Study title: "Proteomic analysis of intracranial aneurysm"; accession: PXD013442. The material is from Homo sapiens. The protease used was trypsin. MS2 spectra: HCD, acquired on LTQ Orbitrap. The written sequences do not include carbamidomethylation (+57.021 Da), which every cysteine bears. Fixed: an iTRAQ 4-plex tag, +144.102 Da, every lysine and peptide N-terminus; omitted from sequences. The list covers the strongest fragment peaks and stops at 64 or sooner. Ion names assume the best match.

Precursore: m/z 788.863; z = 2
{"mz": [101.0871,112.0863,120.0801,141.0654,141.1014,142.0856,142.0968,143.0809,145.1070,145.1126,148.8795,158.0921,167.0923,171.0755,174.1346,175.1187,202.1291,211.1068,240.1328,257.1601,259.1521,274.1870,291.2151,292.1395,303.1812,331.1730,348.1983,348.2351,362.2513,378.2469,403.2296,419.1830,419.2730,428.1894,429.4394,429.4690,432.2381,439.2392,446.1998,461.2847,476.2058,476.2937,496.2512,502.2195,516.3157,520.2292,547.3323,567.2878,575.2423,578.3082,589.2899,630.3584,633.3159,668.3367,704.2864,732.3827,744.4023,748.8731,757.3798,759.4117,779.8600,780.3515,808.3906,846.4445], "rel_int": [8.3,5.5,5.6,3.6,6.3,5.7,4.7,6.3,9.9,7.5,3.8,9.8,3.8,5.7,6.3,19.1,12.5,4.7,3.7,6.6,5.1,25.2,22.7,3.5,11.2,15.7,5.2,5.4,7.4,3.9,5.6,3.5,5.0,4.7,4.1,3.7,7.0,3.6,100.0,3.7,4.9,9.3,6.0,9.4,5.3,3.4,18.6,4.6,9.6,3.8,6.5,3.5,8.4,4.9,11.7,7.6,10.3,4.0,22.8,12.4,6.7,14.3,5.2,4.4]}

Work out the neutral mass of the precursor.
With 1.00728 as the proton mass, (m/z − 1.00728) × 2 = 1575.711 Da.

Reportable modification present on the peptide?
Negative.

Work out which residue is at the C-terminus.
Arginine [R].

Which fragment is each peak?
175.1187 (y1); 274.1870 (y2); 403.2296 (y3); 516.3157 (y4); 630.3584 (y5); 744.4023 (y6); 202.1291 (b1); 331.1730 (b2); 446.1998 (b3); 575.2423 (b4); 704.2864 (b5); 158.0921 (y1-NH3); 257.1601 (y2-NH3); 428.1894 (b3-H2O); 174.1346 (a1); 303.1812 (a2); 779.8600 (parent-H2O++); 780.3515 (parent-NH3++); 112.0863 (Imm-R-NH3)

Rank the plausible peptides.
GEDEEENNLEVR, probability 99%

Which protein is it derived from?
Dolichyl-diphosphooligosaccharide--protein glycosyltransferase subunit 1 (RPN1, P04843), residues 90 to 101.

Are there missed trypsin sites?
It has none.

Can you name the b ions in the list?
b1, b2, b3, b4 and b5.

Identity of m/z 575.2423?
Assignment for m/z 575.2423: b4, i.e. the first 4 residues (GEDE), charge 1+.